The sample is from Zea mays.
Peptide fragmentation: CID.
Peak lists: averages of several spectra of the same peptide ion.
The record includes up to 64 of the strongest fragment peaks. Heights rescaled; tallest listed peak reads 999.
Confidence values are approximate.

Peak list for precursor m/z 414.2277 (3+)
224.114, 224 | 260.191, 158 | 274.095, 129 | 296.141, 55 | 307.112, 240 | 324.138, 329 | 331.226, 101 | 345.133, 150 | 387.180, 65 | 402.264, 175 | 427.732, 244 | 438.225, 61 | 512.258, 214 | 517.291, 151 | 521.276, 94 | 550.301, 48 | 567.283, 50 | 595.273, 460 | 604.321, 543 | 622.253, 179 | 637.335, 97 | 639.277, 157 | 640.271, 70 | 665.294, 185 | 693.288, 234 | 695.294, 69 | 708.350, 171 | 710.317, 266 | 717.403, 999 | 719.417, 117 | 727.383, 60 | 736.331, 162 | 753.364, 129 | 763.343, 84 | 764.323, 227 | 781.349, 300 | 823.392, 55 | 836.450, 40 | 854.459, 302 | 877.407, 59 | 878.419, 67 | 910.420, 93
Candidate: SIWHLSDAALK
Confidence: 0.99
Monoisotopic mass: 1239.6612 Da
Matched intensity: 51%
Order not shown by the fragments: S1-W3, L10-K11
Annotation:
- 260.191: y2+
- 274.095: internal SDA
- 296.141: internal WH-CO
- 324.138: internal WH
- 331.226: y3+
- 345.133: internal SDAA
- 387.180: internal LSDA
- 402.264: y4+
- 427.732: y8++
- 512.258: y9-NH3++
- 517.291: y5+
- 550.301: internal IWHL
- 604.321: y6+
- 637.335: b5+
- 717.403: y7+
- 836.450: y8-H2O+
- 854.459: y8+
- 910.420: b8+